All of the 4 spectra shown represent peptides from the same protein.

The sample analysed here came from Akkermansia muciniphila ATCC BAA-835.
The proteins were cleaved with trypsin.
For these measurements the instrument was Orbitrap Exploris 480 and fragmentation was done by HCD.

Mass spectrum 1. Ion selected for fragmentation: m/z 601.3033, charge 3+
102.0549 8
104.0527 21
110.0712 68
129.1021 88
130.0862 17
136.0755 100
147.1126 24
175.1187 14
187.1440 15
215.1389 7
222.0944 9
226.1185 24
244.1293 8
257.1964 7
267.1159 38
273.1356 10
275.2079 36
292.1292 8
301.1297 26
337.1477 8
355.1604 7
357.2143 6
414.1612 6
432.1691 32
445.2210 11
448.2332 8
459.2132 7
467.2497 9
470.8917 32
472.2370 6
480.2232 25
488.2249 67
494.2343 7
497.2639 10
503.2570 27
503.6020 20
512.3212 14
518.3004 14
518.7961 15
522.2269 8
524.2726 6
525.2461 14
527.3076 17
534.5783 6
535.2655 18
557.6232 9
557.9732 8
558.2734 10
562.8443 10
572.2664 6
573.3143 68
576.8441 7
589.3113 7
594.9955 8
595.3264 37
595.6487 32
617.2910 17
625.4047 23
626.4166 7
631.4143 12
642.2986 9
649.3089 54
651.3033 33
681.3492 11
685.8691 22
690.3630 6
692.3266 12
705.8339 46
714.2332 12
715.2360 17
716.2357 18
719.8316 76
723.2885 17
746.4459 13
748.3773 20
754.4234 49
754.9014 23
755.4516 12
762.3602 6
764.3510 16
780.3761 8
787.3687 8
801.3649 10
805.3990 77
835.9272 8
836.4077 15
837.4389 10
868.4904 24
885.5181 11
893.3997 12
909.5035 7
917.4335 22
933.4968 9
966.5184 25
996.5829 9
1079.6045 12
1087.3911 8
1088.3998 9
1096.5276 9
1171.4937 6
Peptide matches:
- MYHYQLGYDKLDKK - confident, 99%
Matched peaks: 136.08 immonium Y | 129.10 y_1-H2O | 110.07 immonium H | 267.12 a_2 | 595.33 y_10-H2O++ | 275.21 y_2 | 432.17 b_3 | 966.52 y_8 | 147.11 y_1 | 685.87 y_11++ | 104.05 immonium M | 130.09 y_1-NH3 | 723.29 b_5 | 764.35 b_12++ | 746.45 y_6 | 1079.60 y_9 | 631.41 y_5 | 893.40 b_7 | 557.62 y_13+++ | 835.93 y_13++ | 909.50 y_7 | 257.20 y_2-H2O | 1171.49 b_9 | 414.16 b_3-H2O | 472.24 internal DKLD | 357.21 internal DKL

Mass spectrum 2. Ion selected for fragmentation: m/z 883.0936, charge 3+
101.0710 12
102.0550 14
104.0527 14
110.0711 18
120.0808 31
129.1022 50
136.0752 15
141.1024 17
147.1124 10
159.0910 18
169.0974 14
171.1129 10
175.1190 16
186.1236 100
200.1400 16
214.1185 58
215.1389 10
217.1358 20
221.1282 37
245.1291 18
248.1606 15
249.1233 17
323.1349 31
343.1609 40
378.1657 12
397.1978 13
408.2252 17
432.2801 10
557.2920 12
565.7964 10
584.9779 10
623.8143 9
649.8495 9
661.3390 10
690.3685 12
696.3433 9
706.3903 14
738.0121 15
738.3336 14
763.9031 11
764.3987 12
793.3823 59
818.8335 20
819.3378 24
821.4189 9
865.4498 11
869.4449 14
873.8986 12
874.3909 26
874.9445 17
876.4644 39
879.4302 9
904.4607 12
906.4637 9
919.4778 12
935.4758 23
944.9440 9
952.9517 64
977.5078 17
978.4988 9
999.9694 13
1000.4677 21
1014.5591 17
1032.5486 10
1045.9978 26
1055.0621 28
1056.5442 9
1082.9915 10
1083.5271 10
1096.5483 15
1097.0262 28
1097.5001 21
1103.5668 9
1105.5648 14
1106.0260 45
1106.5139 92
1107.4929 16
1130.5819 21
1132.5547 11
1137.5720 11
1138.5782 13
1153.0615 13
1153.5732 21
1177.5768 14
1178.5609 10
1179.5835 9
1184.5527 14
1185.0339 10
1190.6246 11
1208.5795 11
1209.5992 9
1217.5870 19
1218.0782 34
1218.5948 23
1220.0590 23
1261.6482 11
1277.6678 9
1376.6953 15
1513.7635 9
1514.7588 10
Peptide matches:
- NVELTWPYMHDASAQTLEEAITK - confident, 99%
Matched peaks: 186.12 a_2 | 952.95 y_17++ | 214.12 b_2 | 129.10 y_1-H2O | 343.16 b_3 | 1218.08 y_21++ isotope | 1046.00 y_18++ | 1153.57 y_20++ isotope | 1217.59 y_21++ | 159.09 immonium W | 110.07 immonium H | 1014.56 y_9-H2O | 136.08 immonium Y | 1376.70 y_13 | 248.16 y_2 | 104.05 immonium M | 102.06 immonium E | 1153.06 y_20++ | 101.07 immonium Q | 690.37 y_6 | 557.29 b_5 | 1261.65 y_12 | 1190.62 y_11 | 1208.58 y_21-H2O++ | 1032.55 y_9 | 147.11 y_1 | 432.28 y_4 | 1514.76 y_14 isotope | 1513.76 y_14

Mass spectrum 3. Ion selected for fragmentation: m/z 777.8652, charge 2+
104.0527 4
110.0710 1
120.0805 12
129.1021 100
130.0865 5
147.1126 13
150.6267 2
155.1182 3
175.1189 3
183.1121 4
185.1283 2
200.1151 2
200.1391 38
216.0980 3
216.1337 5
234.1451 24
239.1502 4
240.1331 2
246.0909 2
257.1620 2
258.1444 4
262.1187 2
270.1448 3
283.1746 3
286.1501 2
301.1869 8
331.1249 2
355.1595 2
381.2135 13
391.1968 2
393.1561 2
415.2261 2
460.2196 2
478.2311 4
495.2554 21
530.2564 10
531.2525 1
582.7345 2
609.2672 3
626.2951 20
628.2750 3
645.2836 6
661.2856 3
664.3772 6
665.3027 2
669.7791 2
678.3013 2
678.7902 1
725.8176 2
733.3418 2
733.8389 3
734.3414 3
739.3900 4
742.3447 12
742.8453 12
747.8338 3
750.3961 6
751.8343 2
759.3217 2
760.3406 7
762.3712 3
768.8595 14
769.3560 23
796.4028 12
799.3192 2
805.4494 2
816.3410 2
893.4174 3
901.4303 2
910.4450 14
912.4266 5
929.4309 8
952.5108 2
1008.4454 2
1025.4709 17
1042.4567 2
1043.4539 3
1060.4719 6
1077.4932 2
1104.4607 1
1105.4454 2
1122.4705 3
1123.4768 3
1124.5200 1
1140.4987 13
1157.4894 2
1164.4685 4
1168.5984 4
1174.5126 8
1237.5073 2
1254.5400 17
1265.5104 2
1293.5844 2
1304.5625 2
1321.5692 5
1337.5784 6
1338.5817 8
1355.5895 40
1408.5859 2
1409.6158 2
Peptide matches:
- AKTNDDNGLMNFSK - confident, 99%
Matched peaks: 129.10 y_1-H2O | 1355.59 y_12 | 200.14 b_2 | 234.15 y_2 | 769.36 parent-NH3++ | 495.26 y_4 | 626.30 y_5 | 1025.47 y_9 | 1254.54 y_11 | 768.86 parent-H2O++ | 910.45 y_8 | 1140.50 y_10 | 381.21 y_3 | 147.11 y_1 | 796.40 y_7 | 120.08 immonium F | 742.85 y_13++ isotope | 742.34 y_13++ | 530.26 b_5 | 929.43 b_9 | 1174.51 b_11 | 1338.58 y_12-H2O isotope | 301.19 b_3 | 1337.58 y_12-H2O | 1060.47 b_10 | 645.28 b_6 | 130.09 y_1-NH3 | 216.13 y_2-H2O | 104.05 immonium M | 478.23 y_4-NH3 | 183.11 b_2-NH3 | 1043.45 b_10-NH3 | 1123.48 y_10-NH3 | 283.17 b_3-H2O | 216.10 internal TN | 609.27 y_5-NH3 | 734.34 y_13-NH3++ isotope | 733.84 y_13-NH3++ | 893.42 y_8-NH3 | 759.32 b_7 | 816.34 b_8 | 678.30 y_12++ | 331.12 internal TND | 415.23 b_4 | 246.09 internal MN | 1237.51 y_11-NH3 | 1042.46 b_10-H2O | 262.12 internal NF | 1008.45 y_9-NH3 | 901.43 a_9 | 669.78 y_12-NH3++ | 1304.56 b_12-NH3 | 1157.49 b_11-NH3 | 799.32 b_8-NH3 | 733.34 y_13-H2O++ | 393.16 internal MNF

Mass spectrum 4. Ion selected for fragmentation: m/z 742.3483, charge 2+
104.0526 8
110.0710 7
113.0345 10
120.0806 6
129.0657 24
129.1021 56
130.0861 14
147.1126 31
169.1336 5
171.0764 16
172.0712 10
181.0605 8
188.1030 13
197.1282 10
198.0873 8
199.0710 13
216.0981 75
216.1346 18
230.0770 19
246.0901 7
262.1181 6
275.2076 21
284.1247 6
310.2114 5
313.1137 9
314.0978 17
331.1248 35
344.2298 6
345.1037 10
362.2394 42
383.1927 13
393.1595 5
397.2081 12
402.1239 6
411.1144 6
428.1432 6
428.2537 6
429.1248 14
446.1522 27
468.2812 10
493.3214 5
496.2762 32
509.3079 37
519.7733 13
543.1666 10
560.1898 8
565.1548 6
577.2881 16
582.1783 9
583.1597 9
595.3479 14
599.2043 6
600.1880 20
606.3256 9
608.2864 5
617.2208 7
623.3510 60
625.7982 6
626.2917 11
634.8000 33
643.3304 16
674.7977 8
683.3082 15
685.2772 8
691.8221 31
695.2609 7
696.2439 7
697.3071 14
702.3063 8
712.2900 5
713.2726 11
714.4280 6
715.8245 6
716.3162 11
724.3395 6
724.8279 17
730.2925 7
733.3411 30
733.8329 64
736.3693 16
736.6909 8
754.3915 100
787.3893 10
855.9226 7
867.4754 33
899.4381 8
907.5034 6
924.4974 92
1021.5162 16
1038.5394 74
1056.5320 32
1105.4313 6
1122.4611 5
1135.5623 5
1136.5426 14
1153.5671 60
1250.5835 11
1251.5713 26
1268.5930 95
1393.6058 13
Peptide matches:
- TNDDNGLMNFSKK - confident, 99%
Matched peaks: 754.39 y_6 | 1268.59 y_11 | 924.50 y_8 | 216.10 b_2 | 1038.54 y_9 | 733.83 parent-NH3++ | 623.35 y_5 | 1153.57 y_10 | 129.10 y_1-H2O | 362.24 y_3 | 509.31 y_4 | 331.12 b_3 | 867.48 y_7 | 634.80 y_11++ | 147.11 y_1 | 691.82 y_12++ | 733.34 parent-H2O++ | 446.15 b_4 | 1251.57 y_11-NH3 | 275.21 y_2 | 600.19 b_6-NH3 | 230.08 internal ND | 216.13 internal SK | 314.10 b_3-NH3 | 577.29 y_10++ | 1021.52 y_9-NH3 | 683.31 y_12-NH3++ | 1136.54 y_10-NH3 | 429.12 b_4-NH3 | 130.09 y_1-NH3 | 188.10 a_2 | 199.07 b_2-NH3 | 519.77 y_9++ | 713.27 b_7-NH3 | 626.29 y_11-NH3++ | 1250.58 y_11-H2O | 172.07 internal NG | 345.10 internal NDD | 543.17 b_5-NH3 | 313.11 b_3-H2O | 606.33 y_5-NH3 | 560.19 b_5 | 198.09 b_2-H2O | 104.05 immonium M | 246.09 internal MN | 617.22 b_6 | 120.08 immonium F | 599.20 b_6-H2O | 625.80 y_11-H2O++ | 344.23 y_3-H2O | 428.14 b_4-H2O | 262.12 internal NF | 1105.43 b_10-NH3 | 402.12 internal DDNG | 1122.46 b_10 | 393.16 internal MNF | 712.29 b_7-H2O | 1135.56 y_10-H2O

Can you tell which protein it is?
Cytochrome-c peroxidase (Amuc_1091, B2UR32).

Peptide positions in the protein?
AKTNDDNGLMNFSK (366-379), TNDDNGLMNFSKK (368-380), NVELTWPYMHDASAQTLEEAITK (394-416), MYHYQLGYDKLDKK (417-430).

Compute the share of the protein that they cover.
That is 52 of 459 residues, so 11%.